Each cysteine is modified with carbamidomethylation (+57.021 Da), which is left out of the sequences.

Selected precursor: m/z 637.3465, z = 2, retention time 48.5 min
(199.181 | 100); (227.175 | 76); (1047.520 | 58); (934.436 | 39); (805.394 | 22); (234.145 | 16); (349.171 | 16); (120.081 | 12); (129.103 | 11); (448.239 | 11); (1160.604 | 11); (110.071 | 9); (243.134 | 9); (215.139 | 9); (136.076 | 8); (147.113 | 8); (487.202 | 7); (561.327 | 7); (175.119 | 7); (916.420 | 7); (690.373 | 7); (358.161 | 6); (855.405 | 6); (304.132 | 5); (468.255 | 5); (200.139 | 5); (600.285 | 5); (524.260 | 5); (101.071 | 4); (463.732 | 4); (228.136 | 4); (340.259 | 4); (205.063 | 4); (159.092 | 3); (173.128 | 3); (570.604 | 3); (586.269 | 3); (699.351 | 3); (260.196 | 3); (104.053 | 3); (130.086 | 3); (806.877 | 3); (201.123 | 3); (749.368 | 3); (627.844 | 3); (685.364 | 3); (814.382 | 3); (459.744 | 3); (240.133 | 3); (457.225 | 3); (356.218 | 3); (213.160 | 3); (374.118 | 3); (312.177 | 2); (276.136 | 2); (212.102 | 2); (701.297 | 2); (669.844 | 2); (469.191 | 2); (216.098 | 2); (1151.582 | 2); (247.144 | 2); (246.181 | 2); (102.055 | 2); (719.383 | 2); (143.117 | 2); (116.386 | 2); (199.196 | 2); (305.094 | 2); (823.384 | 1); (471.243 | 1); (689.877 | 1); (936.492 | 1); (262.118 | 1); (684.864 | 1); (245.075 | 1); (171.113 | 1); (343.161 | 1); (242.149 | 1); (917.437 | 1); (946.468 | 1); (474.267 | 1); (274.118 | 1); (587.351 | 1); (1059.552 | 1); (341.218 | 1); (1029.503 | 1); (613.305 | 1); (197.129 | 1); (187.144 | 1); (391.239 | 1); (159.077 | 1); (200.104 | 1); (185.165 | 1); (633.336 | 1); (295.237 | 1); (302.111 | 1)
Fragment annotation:
  147.113 y1 +K
  234.145 y2 +S
  349.171 y3 +D
  448.239 y4 +V
  561.327 y5 +L
  690.373 y6 +E
  805.394 y7 +D
  934.436 y8 +E
  1047.520 y9 +I
  524.260 y9 2+
  1160.604 y10 +L
  227.175 b2 +IL
  340.259 b3 +I
  129.103 y1-H2O
  130.086 y1-NH3
  916.420 y8-H2O
  1029.503 y9-H2O
  199.181 a2
  185.165 int. LV-CO
  213.160 int. LV
  215.139 int. IE-CO
  243.134 int. IE
  245.075 int. ED
  356.218 int. LIE
  358.161 int. IED
  374.118 int. EDE
  471.243 int. LIED
  487.202 int. IEDE
  102.055 imm(E)
Candidates, best first:
1. ILIEDELVDSK | high
PTMs: none; Formula: C56H96N12O21; Calculated mass: 1272.6813 Da; Mass error: -2.2 ppm; Bond coverage: 10 of 10; Protein: DUF19 domain-containing protein (PSYICH_LOCUS6243, A0A9P0GD46); Neutral mass: 1272.678 Da; Stretches of unproven order: none

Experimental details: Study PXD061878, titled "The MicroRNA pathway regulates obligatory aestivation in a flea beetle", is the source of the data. The sample originates from Psylliodes chrysocephalus. Recorded for this sample: material: whole body, adult females (pool of 4). The protease used was trypsin. Fragmentation was carried out by HCD, with Q Exactive as the instrument.